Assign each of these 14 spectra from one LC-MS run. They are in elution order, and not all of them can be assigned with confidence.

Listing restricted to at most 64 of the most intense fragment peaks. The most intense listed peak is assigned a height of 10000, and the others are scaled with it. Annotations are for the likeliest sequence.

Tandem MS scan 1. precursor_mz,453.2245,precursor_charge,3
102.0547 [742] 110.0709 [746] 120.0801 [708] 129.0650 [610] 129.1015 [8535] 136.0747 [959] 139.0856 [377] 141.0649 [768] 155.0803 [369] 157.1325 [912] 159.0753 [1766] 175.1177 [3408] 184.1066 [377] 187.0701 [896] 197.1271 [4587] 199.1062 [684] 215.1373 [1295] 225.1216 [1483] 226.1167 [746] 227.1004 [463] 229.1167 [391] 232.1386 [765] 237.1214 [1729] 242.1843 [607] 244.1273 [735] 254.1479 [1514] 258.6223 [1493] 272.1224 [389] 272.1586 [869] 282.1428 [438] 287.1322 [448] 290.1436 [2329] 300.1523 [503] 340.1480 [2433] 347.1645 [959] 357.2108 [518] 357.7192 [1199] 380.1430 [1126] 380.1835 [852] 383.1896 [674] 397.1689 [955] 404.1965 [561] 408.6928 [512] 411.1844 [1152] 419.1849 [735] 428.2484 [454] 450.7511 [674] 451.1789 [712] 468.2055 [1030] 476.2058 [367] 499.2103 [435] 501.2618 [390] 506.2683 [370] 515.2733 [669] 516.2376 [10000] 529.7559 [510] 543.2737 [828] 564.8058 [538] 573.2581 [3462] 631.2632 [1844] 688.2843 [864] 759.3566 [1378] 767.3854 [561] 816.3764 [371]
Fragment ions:
y1: 175.1177
y2: 290.1436
y3: 419.1849
y4: 516.2376
y4^2: 258.6223
y5: 631.2632
y6: 759.3566
y6^2: 380.1835
y9^2: 529.7559
b2: 300.1523
y4-NH3: 499.2103
b2-H2O: 282.1428
b3-H2O: 397.1689
b4-H2O: 468.2055
a1: 159.0753
a2: 272.1586
int IKD: 357.2108
int DAIK: 428.2484
imm. E: 102.0547
Ranked matches:
1. E[+57.0215]LDAIKDPEDR (tentative, 50%)
2. [+57.0215]-ELDAIKDPEDR (speculative, 35%)
The peaks do not settle the modification site.
Protein's organism: Phaeodactylum tricornutum

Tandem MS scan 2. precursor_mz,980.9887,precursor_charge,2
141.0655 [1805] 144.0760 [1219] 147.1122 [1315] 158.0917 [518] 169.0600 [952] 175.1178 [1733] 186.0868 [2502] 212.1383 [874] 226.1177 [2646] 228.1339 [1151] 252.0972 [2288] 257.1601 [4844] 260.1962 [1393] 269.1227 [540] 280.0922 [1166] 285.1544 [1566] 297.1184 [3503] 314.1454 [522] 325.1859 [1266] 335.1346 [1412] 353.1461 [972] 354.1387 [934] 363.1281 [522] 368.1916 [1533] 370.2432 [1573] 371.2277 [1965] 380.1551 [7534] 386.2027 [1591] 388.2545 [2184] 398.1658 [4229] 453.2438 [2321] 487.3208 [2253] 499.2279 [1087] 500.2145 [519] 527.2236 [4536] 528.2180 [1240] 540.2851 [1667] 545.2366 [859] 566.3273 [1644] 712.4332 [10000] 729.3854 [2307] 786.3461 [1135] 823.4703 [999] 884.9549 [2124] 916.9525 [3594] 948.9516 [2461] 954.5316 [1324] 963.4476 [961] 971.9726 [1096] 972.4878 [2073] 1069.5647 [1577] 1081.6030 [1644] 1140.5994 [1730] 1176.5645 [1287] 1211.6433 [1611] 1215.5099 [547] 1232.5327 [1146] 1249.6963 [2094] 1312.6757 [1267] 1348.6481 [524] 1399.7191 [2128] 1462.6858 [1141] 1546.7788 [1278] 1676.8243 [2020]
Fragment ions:
y1: 147.1122
y2: 260.1962
y3: 388.2545
y4: 487.3208
y6: 712.4332
y8: 954.5316
y9: 1069.5647
y10: 1140.5994
y11: 1211.6433
y12: 1312.6757
y13: 1399.7191
y14: 1546.7788
b1: 186.0868
b2: 314.1454
y3-H2O: 370.2432
y3-NH3: 371.2277
y7-NH3: 823.4703
b2-NH3: 297.1184
b3-NH3: 398.1658
b4-NH3: 545.2366
a1: 158.0917
precursor-H2O^2: 971.9726
int PQV: 325.1859
int QPQV: 453.2438
int PQVQI: 566.3273
Ranked matches:
1. [+57.0215]-QQTFSTAADNQPQVQIK (tentative, 60%)

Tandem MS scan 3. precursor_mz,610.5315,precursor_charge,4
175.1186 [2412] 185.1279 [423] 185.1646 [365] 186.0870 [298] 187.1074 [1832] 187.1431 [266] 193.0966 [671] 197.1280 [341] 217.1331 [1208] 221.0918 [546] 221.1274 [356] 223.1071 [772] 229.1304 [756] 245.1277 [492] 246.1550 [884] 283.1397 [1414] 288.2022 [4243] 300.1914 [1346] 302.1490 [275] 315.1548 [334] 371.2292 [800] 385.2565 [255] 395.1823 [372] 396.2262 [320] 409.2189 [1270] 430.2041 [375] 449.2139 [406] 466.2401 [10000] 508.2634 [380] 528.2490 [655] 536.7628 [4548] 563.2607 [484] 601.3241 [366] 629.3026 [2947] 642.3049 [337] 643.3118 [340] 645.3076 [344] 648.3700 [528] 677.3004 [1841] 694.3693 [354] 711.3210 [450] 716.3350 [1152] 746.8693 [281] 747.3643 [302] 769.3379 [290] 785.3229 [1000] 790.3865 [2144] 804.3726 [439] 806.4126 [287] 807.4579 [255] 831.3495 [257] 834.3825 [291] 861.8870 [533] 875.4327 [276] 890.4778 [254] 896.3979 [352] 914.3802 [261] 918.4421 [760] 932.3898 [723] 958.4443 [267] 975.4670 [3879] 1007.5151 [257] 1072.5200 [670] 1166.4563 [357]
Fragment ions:
y1: 175.1186
y2: 246.1550
y3: 409.2189
y4: 466.2401
y5: 629.3026
y5^2: 315.1548
y6: 716.3350
b2: 187.1074
b3: 300.1914
b4: 371.2292
b6: 694.3693
b15^2: 804.3726
b16^2: 861.8870
b19^3: 677.3004
y2-NH3: 229.1304
y4-NH3: 449.2139
y17-H2O^2: 932.3898
b17-H2O^2: 896.3979
int IA: 185.1279
int YG-CO: 193.0966
int YG: 221.0918
int AWH: 395.1823
int IAWH: 508.2634
Ranked matches:
1. SVIAWHLTHSSSGEDDSYGYAR via the M+1 peak (firm, 99%)
Molecular formula: C106H152N30O37 | Backbone bonds with an ion: 11 of 21 | Protein's organism: Phaeodactylum tricornutum

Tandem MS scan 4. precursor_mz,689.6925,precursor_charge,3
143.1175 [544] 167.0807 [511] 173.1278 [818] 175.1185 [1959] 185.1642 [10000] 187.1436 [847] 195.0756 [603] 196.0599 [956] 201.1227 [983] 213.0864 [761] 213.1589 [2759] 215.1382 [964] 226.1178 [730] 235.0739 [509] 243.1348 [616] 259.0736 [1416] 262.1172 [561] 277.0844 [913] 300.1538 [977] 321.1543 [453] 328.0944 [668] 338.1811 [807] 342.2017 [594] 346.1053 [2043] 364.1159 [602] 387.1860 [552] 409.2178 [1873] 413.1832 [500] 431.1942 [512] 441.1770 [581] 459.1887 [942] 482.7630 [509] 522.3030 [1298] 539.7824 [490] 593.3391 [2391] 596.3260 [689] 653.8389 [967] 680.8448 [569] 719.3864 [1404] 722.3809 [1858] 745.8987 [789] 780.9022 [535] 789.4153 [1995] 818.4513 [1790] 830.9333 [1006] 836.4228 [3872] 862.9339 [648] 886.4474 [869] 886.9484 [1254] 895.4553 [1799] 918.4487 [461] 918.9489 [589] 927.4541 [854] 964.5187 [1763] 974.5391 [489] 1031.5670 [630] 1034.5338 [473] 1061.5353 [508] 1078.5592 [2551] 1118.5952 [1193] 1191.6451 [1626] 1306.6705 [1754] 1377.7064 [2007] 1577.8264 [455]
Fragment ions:
y1: 175.1185
y2: 338.1811
y3: 409.2178
y4: 522.3030
y5: 593.3391
y6: 722.3809
y7: 836.4228
y8: 964.5187
y8^2: 482.7630
y9: 1078.5592
y9^2: 539.7824
y10: 1191.6451
y10^2: 596.3260
y11: 1306.6705
y11^2: 653.8389
y12: 1377.7064
y13^2: 745.8987
y14: 1577.8264
y14^2: 789.4153
y15^2: 862.9339
y16^2: 927.4541
b2: 213.1589
b3: 342.2017
y2-NH3: 321.1543
y9-NH3: 1061.5353
y12-NH3^2: 680.8448
y14-NH3^2: 780.9022
y15-CH4SO^2: 830.9333
y16-CH4SO^2: 895.4553
y16-H2O^2: 918.4487
y16-NH3^2: 918.9489
a2: 185.1642
int SL-CO: 173.1278
int SL: 201.1227
int IE-CO: 215.1382
int M[+15.9949]S: 235.0739
int IE: 243.1348
int EM[+15.9949]-H2O: 259.0736
int EM[+15.9949]: 277.0844
int LAD: 300.1538
int EM[+15.9949]S-H2O: 346.1053
int EM[+15.9949]S: 364.1159
int SLAD: 387.1860
Ranked matches:
1. VIEM[+15.9949]SLADLNKNEALAYR via the M+1 peak (firm, 99%)
Molecular formula: C89H148N24O30S | Backbone bonds with an ion: 16 of 17 | Protein's organism: Phaeodactylum tricornutum

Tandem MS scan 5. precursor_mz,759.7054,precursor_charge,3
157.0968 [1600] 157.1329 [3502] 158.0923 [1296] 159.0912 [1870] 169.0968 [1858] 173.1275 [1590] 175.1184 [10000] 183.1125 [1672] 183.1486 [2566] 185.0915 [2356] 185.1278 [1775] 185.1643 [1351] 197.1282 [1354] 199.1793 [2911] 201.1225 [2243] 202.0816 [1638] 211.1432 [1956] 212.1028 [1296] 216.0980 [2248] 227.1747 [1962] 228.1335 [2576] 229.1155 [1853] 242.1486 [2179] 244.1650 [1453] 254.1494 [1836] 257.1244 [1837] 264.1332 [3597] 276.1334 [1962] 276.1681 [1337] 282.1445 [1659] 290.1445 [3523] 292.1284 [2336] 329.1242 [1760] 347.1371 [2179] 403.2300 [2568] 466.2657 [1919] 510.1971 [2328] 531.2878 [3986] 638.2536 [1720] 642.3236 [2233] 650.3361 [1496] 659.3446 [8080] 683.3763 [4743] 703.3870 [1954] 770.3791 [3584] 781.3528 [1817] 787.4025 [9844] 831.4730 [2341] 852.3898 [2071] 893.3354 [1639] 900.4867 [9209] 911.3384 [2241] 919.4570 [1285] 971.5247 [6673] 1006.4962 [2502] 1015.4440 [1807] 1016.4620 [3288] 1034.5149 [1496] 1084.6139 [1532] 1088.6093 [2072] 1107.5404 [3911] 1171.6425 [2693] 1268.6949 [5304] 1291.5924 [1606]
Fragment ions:
y1: 175.1184
y2: 290.1445
y3: 403.2300
y4: 531.2878
y5: 659.3446
y6: 787.4025
y7: 900.4867
y8: 971.5247
y9: 1084.6139
y10: 1171.6425
y11: 1268.6949
y12^2: 683.3763
b3: 347.1371
b4: 510.1971
b5: 638.2536
y1-NH3: 158.0923
y5-NH3: 642.3236
y6-NH3: 770.3791
b3-H2O: 329.1242
b8-H2O: 893.3354
int SP-CO: 157.0968
int LA-CO: 157.1329
int SL-CO: 173.1275
int SL-H2O: 183.1125
int SP: 185.0915
int LA: 185.1278
int SL: 201.1225
int SQ: 216.0980
int ID: 229.1155
int LQ: 242.1486
int QQ: 257.1244
int QY-CO: 264.1332
int SPP: 282.1445
int QY: 292.1284
int PPSLA: 466.2657
Ranked matches:
1. MSQYQADSPPSLALQQQIDR via the M+1 peak (firm, 99%)
Molecular formula: C96H154N28O34S | Backbone bonds with an ion: 15 of 19

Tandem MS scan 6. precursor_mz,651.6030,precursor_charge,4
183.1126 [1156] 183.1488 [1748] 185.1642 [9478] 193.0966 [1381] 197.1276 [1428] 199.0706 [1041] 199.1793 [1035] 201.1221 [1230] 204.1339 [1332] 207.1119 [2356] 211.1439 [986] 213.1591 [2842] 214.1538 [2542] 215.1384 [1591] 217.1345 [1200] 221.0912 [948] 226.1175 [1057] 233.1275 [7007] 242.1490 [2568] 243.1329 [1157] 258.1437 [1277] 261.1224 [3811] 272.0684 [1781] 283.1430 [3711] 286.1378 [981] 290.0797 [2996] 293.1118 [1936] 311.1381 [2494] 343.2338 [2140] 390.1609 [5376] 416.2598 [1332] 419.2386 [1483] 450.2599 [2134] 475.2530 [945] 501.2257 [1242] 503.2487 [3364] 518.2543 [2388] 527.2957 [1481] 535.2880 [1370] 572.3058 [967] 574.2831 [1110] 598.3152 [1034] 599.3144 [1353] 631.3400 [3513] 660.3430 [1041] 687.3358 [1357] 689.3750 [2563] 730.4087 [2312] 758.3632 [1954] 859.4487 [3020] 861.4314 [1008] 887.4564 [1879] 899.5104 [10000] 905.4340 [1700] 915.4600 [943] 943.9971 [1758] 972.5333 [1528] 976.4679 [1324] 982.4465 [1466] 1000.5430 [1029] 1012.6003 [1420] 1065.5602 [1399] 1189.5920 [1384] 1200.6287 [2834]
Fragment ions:
y4: 518.2543
y5: 631.3400
y6: 730.4087
y7: 859.4487
y8: 972.5333
y10: 1200.6287
y15^2: 887.4564
y16^2: 943.9971
y17^2: 1000.5430
b2: 213.1591
y2-H2O: 258.1437
y4-NH3: 501.2257
a2: 185.1642
int PYEI: 503.2487
Ranked matches:
1. LVPYEIISDKDKPMIEVIQNEK via the M+2 peak (good, 90%)
Molecular formula: C117H193N27O37S | Backbone bonds with an ion: 10 of 21 | Protein's organism: Phaeodactylum tricornutum

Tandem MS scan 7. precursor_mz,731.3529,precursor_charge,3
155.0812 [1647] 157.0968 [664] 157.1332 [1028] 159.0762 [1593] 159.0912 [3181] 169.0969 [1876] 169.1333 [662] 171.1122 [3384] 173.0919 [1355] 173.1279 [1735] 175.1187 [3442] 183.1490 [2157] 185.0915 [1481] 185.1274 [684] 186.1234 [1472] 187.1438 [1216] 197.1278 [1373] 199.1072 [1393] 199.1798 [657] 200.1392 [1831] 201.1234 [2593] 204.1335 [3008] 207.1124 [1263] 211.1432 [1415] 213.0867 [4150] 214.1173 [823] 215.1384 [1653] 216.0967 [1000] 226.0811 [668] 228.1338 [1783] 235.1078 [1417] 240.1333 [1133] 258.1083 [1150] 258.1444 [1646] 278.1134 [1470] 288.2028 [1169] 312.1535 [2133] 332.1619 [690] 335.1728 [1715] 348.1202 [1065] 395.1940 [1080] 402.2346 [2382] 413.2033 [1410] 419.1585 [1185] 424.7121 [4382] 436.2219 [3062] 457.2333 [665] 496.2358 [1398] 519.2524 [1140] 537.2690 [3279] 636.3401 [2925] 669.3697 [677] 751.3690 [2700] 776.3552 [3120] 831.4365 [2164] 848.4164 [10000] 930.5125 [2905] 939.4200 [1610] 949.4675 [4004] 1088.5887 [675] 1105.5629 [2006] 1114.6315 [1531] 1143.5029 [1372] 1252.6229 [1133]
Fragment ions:
y2: 204.1335
y3: 335.1728
y4: 436.2219
y5: 537.2690
y6: 636.3401
y7: 751.3690
y8: 848.4164
y8^2: 424.7121
y9: 949.4675
y11: 1105.5629
y12: 1252.6229
b2: 171.1122
b6: 519.2524
b8: 776.3552
b9: 939.4200
b11: 1143.5029
y2-H2O: 186.1234
int GV: 157.0968
int VT-CO: 173.1279
int PD-CO: 185.0915
int TP: 199.1072
int VT: 201.1234
int AY-CO: 207.1124
int PD: 213.0867
int AY: 235.1078
int GVT-H2O: 240.1333
int QE: 258.1083
int GVT: 258.1444
int YGG: 278.1134
int PDV: 312.1535
int VTPD: 413.2033
Ranked matches:
1. VAYGGAQEYFGVTPDVTTMGK via the M+1 peak (firm, 99%)
Molecular formula: C98H147N23O32S | Backbone bonds with an ion: 14 of 20 | Protein's organism: Phaeodactylum tricornutum

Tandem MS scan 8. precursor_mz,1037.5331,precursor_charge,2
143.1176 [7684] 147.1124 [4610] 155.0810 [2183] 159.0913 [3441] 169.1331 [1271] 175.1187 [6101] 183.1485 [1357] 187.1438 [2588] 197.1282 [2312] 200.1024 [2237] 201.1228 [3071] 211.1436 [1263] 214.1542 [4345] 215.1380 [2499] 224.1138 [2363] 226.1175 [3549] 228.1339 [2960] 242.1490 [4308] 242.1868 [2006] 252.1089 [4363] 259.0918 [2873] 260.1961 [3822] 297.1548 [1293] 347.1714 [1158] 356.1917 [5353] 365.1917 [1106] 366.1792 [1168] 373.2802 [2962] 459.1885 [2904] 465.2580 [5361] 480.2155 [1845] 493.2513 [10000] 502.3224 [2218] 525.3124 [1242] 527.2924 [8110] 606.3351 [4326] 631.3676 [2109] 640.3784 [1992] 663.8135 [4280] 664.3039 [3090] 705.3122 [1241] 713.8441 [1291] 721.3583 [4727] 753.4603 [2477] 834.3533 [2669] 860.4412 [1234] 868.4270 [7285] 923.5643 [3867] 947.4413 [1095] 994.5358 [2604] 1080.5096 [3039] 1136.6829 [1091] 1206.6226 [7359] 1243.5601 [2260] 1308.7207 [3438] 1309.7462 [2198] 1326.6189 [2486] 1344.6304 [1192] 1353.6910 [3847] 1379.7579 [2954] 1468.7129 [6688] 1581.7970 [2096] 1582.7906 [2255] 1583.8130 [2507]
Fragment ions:
y1: 147.1124
y2: 260.1961
y3: 373.2802
y4: 502.3224
y5: 631.3676
y8: 994.5358
y10: 1206.6226
y11: 1353.6910
y12: 1468.7129
y13: 1581.7970
b2: 242.1490
b3: 356.1917
b4: 493.2513
b5: 606.3351
b6: 721.3583
b7: 868.4270
b9: 1080.5096
b10: 1243.5601
b11: 1344.6304
y2-H2O: 242.1868
b11-H2O: 1326.6189
b11-H2O^2: 663.8135
b11-NH3^2: 664.3039
a1: 143.1176
a2: 214.1542
a4: 465.2580
int TV: 201.1228
int NH-CO: 224.1138
int NH: 252.1089
int EE: 259.0918
int NHI: 365.1917
int HID: 366.1792
int NHID: 480.2155
y13+i: 1582.7906
Ranked matches:
1. [+57.0215]-IANHIDFPDYTVEELLK (fair, 75%)

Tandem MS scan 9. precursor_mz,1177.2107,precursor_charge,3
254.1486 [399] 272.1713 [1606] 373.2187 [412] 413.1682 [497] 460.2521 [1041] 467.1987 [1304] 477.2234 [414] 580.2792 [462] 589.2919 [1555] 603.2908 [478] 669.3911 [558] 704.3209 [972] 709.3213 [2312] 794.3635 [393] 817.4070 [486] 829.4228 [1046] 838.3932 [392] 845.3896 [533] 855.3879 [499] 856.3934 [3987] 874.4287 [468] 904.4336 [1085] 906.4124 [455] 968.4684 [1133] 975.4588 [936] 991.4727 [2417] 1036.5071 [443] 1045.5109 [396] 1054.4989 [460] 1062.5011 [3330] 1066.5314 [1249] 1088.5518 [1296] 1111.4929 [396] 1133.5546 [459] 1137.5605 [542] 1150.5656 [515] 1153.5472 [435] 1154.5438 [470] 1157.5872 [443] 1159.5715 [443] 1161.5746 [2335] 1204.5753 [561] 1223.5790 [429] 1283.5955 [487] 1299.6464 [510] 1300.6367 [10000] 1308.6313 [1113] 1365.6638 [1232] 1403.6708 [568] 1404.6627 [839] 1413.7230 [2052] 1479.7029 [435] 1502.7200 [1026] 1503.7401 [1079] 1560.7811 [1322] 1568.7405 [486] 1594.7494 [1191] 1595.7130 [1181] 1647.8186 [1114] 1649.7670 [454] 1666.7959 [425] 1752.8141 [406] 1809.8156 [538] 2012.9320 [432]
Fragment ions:
y2: 272.1713
y3: 373.2187
y4: 460.2521
y5: 589.2919
y6: 704.3209
y7: 817.4070
y8: 904.4336
y9: 991.4727
y10: 1062.5011
y11: 1161.5746
y12: 1308.6313
y13: 1365.6638
y14: 1479.7029
y15: 1594.7494
y17: 1752.8141
y18: 1809.8156
b4: 467.1987
b5: 580.2792
b6: 709.3213
b7: 856.3934
b8^2: 477.2234
b9: 1066.5314
b10: 1153.5472
b12: 1403.6708
b13: 1502.7200
b14: 1649.7670
b21^2: 1111.4929
b7-H2O: 838.3932
b11-NH3: 1223.5790
b27-H2O^2: 1404.6627
b10+i: 1154.5438
Ranked matches:
1. [+57.0215]-NTGHLEFPLSSYVM[+15.9949]AGSADNGFVASSIDESTPR (tentative, 45%)
2. NTGH[+57.0215]LEFPLSSYVM[+15.9949]AGSADNGFVASSIDESTPR (speculative, 25%)
The peaks do not settle the modification site.

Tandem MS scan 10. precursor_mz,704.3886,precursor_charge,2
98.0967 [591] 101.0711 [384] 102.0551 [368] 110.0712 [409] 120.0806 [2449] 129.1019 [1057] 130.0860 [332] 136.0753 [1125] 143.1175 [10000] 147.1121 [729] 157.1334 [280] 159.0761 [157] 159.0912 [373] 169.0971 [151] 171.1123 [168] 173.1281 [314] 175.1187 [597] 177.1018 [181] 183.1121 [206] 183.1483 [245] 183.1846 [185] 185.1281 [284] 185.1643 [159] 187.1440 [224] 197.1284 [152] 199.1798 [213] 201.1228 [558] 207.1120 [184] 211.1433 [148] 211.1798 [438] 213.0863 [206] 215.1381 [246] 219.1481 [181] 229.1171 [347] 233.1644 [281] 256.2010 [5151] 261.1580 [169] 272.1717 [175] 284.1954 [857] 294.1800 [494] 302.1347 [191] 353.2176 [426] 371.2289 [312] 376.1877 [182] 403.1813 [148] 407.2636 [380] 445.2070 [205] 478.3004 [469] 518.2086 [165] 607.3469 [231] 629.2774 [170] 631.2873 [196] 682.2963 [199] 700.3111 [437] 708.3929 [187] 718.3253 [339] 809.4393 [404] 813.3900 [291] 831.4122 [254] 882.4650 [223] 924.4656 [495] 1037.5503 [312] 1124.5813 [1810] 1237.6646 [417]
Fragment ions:
y1: 147.1121
y2: 294.1800
y3: 407.2636
y4: 478.3004
y5: 607.3469
y6: 708.3929
y7: 809.4393
y8: 924.4656
y9: 1037.5503
y10: 1124.5813
y11: 1237.6646
b1: 171.1123
b2: 284.1954
b3: 371.2289
y1-H2O: 129.1019
y1-NH3: 130.0860
b3-H2O: 353.2176
a1: 143.1175
a2: 256.2010
int AL-CO: 157.1334
int LS-CO: 173.1281
int LS-H2O: 183.1121
int AL: 185.1281
int LS: 201.1228
int LD: 229.1171
int LF-CO: 233.1644
int LF: 261.1580
int TEA: 302.1347
int TTEA: 403.1813
imm. E: 102.0551
imm. F: 120.0806
Ranked matches:
1. [+57.0215]-ILSLDTTEALFK (good, 90%)
Molecular formula: C64H106N14O21 | Backbone bonds with an ion: 11 of 11 | Protein's organism: Phaeodactylum tricornutum

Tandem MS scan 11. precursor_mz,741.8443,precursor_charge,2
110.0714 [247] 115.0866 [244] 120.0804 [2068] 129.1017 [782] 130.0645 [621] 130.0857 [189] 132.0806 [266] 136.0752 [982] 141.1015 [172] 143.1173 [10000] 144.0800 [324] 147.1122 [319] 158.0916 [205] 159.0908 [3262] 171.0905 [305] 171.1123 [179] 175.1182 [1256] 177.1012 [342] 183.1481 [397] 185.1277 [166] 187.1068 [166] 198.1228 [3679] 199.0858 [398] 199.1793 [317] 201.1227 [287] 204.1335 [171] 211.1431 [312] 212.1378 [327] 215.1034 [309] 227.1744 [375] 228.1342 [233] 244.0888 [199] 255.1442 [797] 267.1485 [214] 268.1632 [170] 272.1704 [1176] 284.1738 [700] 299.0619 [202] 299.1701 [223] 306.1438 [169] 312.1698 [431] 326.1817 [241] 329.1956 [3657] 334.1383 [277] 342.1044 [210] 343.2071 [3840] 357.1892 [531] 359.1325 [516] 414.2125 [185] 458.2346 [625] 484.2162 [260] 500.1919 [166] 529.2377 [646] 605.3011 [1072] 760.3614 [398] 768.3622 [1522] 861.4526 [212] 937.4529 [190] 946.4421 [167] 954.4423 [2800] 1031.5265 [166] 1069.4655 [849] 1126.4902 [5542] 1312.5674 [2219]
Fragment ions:
y1: 175.1182
y2: 272.1704
y3: 343.2071
y4: 458.2346
y5: 605.3011
y6: 768.3622
y7: 954.4423
y8: 1069.4655
y9: 1126.4902
y10: 1312.5674
b1: 171.1123
b2: 357.1892
b3: 414.2125
b4: 529.2377
y1-NH3: 158.0916
y2-NH3: 255.1442
y3-NH3: 326.1817
a1: 143.1173
a2: 329.1956
int FDA: 334.1383
int WGD: 359.1325
imm. F: 120.0804
imm. Y: 136.0752
imm. W: 159.0908
Ranked matches:
1. [+57.0215]-LWGDWYFDAPR (good, 90%)
Molecular formula: C72H91N17O18 | Backbone bonds with an ion: 10 of 10 | Protein's organism: Phaeodactylum tricornutum

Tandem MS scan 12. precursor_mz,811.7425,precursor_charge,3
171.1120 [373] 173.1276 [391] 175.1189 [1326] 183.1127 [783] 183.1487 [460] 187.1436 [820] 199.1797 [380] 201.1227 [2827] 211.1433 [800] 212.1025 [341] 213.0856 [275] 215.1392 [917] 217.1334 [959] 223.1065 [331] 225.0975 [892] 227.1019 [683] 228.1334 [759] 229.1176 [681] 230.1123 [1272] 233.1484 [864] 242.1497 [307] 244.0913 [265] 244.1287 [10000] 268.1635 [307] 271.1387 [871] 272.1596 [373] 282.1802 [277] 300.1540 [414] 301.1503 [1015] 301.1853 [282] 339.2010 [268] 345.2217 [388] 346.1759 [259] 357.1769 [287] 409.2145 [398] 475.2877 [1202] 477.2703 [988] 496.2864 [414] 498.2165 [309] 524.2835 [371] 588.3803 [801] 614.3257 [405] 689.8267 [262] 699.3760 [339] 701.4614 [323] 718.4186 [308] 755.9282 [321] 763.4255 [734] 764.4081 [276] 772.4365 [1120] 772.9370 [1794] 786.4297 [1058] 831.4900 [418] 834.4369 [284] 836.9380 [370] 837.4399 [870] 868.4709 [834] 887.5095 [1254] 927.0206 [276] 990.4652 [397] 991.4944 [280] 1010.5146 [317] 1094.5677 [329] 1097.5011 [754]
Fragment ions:
y5: 475.2877
y6: 588.3803
y7: 701.4614
y9: 887.5095
y4-NH3^2: 201.1227
y17-H2O^2: 868.4709
b5-H2O: 498.2165
Ranked matches:
1. EGSEIYSDTTVSYLDAILGASIK via the M+1 peak (tentative, 60%)

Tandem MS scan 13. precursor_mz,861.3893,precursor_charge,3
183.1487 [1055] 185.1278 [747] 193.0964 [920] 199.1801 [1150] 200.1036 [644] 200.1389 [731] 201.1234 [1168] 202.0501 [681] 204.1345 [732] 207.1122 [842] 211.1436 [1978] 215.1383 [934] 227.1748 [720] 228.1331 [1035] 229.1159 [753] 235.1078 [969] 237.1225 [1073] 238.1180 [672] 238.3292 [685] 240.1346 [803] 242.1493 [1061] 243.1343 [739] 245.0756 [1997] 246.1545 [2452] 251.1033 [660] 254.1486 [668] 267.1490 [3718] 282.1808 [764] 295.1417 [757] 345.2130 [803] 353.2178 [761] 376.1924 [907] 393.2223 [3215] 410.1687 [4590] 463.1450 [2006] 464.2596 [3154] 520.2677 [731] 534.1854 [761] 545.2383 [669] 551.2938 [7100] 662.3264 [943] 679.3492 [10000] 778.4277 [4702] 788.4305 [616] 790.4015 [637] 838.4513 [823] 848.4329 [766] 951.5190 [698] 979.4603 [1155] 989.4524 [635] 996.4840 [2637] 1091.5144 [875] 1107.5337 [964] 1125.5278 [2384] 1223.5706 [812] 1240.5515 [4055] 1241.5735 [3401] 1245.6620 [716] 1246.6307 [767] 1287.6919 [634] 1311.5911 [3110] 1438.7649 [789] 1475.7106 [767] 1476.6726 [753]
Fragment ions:
y2: 246.1545
y3: 393.2223
y4: 464.2596
y5: 551.2938
y6: 679.3492
y8: 996.4840
y9: 1125.5278
y10: 1240.5515
y11: 1311.5911
b2: 295.1417
b3: 410.1687
y3-NH3: 376.1924
y6-NH3: 662.3264
y8-NH3: 979.4603
a2: 267.1490
int VQ-CO: 200.1389
int YA-CO: 207.1122
int TL: 215.1383
int VQ: 228.1331
int YA: 235.1078
int DE: 245.0756
int DEW[+31.9898]: 463.1450
Ranked matches:
1. FFDYYGTLTYADEW[+31.9898]VQSAFAR (good, 90%)
Molecular formula: C122H160N26O37 | Backbone bonds with an ion: 11 of 20 | Protein's organism: Phaeodactylum tricornutum

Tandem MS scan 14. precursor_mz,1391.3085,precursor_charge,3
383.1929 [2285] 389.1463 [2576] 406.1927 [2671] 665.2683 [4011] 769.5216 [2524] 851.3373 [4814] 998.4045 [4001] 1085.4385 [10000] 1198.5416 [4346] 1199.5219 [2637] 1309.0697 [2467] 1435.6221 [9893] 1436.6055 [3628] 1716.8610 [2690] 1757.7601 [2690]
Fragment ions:
y4: 406.1927
y7: 665.2683
y9: 851.3373
y10: 998.4045
y11: 1085.4385
b12: 1435.6221
y8-NH3^2: 389.1463
Ranked matches:
1. VEAQNHTFTYDEPIGVEALTQAVC[+57.0215]DLALSFGEGSDGDSK via the M+1 peak (tentative, 55%)

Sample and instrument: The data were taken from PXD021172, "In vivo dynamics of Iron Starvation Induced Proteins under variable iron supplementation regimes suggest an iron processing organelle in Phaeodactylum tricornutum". Sample origin: Phaeodactylum tricornutum. Sample conditions: material: cells. The protease used was trypsin. Acquisition instrument: Q Exactive Plus.